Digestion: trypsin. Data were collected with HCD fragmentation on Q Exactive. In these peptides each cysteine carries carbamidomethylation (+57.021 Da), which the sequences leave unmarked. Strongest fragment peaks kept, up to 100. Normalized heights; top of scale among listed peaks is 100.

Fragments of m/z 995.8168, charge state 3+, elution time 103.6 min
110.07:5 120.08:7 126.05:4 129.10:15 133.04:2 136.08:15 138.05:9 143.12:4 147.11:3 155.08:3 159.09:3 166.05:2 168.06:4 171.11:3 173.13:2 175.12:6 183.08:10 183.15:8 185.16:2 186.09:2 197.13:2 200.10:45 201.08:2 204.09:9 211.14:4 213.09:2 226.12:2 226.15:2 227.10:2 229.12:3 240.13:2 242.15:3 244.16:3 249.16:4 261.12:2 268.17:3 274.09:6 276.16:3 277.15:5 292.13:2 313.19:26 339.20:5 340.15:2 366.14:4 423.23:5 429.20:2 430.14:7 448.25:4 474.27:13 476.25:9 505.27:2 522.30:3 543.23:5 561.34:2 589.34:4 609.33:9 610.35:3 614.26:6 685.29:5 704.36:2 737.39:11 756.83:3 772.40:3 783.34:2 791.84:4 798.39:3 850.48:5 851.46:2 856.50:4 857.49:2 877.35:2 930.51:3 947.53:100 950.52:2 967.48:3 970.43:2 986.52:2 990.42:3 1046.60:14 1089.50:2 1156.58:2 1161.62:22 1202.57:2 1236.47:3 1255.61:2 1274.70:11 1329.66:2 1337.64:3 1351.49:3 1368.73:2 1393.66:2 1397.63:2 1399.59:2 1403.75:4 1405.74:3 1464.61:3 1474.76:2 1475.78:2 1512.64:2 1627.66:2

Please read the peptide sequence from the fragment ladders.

Given a precursor m/z of 995.8168 and a charge of 3+, the neutral mass equals 2984.429 Da.

y series | from C-terminus | start H2O + H+ (19.018):
y1 175.12: +156.10 = R
y2 276.16: +101.04 = T
y3 423.23: +147.07 = F
y4 522.30: +99.07 = V
y5 609.33: +87.03 = S
y6 737.39: +128.06 = Q
y7 850.48: +113.09 = L/I
y8 947.53: +97.05 = P
y9 1046.60: +99.07 = V
y10 1161.62: +115.02 = D
y11 1274.70: +113.08 = L/I
y12 1403.75: +129.05 = E
MH+ minus the last y ion: 1581.69 = residues not identified by this step

The b ladder begins at 1.007 (a proton) and is read from the N-terminus:
b2 200.10: +199.09 = possibly A + Q (order not shown)
b3 313.19: +113.09 = L/I
b4 476.25: +163.06 = Y
b5 589.34: +113.09 = L/I
b6 704.36: +115.02 = D

Given the precursor mass, the b ion at 704.36 and the y ion at 1403.75 break bonds that are 878.33 apart: residues not identified by this step

So far the sequence reads [gap 199.09]LYLD[gap 878.33]ELDVPLQSVFTR, with masses in place of the unread parts. Leu and Ile weigh the same, so both are written L.

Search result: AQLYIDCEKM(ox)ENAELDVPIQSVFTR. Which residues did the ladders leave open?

- AQ: calculated 199.096, observed 199.09
- C(cam)EKM(ox)ENA: calculated 878.326, observed 878.33
Peptide mass: 2984.426 Da (calculated).

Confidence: secure
Peak annotations: 175.12: y1 +R, 276.16: y2 +T, 423.23: y3 +F, 522.30: y4 +V, 609.33: y5 +S, 737.39: y6 +Q, 850.48: y7 +I, 947.53: y8 +P, 474.27: y8++, 1046.60: y9 +V, 1161.62: y10 +D, 1274.70: y11 +L, 1403.75: y12 +E, 1474.76: y13 +A, 1255.61: y21++, 1393.66: y23++ +LY, 200.10: b2 +AQ, 313.19: b3 +L, 476.25: b4 +Y, 589.34: b5 +I, 704.36: b6 +D, 1397.63: b11, 791.84: b13++ +NA, 970.43: b16++ +ELD, 930.51: y8-NH3, 183.08: b2-NH3, 783.34: b13-NH3++, 448.25: a4, 561.34: a5, 183.15: internal PI-CO, 186.09: internal NA, 197.13: internal VP, 201.08: internal AE, 211.14: internal PI, 229.12: internal ID, 242.15: internal QL, 249.16: internal LY-CO, 277.15: internal LY, 339.20: internal PIQ, 429.20: internal AELD, 505.27: internal LYID, 120.08: immonium F, 133.04: immonium C(cam), 136.08: immonium Y